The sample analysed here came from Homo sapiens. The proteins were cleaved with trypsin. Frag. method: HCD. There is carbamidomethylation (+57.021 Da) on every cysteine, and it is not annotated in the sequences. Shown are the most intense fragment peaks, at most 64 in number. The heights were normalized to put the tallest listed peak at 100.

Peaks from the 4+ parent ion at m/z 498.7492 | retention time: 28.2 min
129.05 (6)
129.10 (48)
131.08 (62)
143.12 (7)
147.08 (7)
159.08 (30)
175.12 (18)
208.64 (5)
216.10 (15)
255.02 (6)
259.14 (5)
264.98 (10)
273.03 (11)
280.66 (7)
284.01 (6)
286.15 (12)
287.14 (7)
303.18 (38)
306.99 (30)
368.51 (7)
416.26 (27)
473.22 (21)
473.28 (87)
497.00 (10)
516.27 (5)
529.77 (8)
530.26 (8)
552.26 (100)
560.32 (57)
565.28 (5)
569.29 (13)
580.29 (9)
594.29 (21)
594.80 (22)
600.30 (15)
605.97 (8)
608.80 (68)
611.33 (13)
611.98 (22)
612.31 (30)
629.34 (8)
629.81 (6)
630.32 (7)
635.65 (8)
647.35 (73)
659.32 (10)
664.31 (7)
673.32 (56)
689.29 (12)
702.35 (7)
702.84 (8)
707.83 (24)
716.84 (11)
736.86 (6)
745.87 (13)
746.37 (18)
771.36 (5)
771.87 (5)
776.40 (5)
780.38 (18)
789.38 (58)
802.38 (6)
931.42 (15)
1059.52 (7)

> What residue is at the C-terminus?
Arginine, R.

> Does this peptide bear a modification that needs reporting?
Nope.

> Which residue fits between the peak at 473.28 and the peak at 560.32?
That is a gap of 87.04, so it matches serine (S) (residue mass 87.03).

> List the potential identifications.
SAGAKSSGGREDLESSGLQR 99%

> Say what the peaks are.
131.08 -> a2, 159.08 -> b2, 175.12 -> y1, 208.64 -> y3²⁺, 216.10 -> b3, 259.14 -> a4, 280.66 -> y5²⁺, 286.15 -> y2-NH3, 287.14 -> b4, 303.18 -> y2, 368.51 -> b12³⁺, 416.26 -> y3, 473.28 -> y4, 552.26 -> b12²⁺, 560.32 -> y5, 569.29 -> y16³⁺, 608.80 -> b13²⁺, 611.98 -> y18³⁺, 612.31 -> y18³⁺ iso1, 629.34 -> y6-H2O, 630.32 -> y6-NH3, 635.65 -> y19³⁺, 647.35 -> y6, 664.31 -> b14-H2O²⁺, 673.32 -> b14²⁺, 702.35 -> y13²⁺, 707.83 -> b15-H2O²⁺, 716.84 -> b15²⁺, 736.86 -> y14-H2O²⁺, 745.87 -> y14²⁺, 746.37 -> y14²⁺ iso1, 776.40 -> y7, 780.38 -> y15-H2O²⁺, 789.38 -> y15²⁺

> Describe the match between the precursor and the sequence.
Compared with the calculated m/z (498.7490), the error amounts to +0.4 ppm.

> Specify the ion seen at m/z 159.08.
Ion: b2. m/z: 159.08. Corresponds to the first 2 residues (SA), charge 1+.

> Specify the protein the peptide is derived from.
Jupiter microtubule associated homolog 1 (JPT1, Q9UK76), residues 65 to 84.

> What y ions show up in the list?
y1, y2, y3, y4, y5, y6, y7, y13, y14, y15, y16, y18 and y19.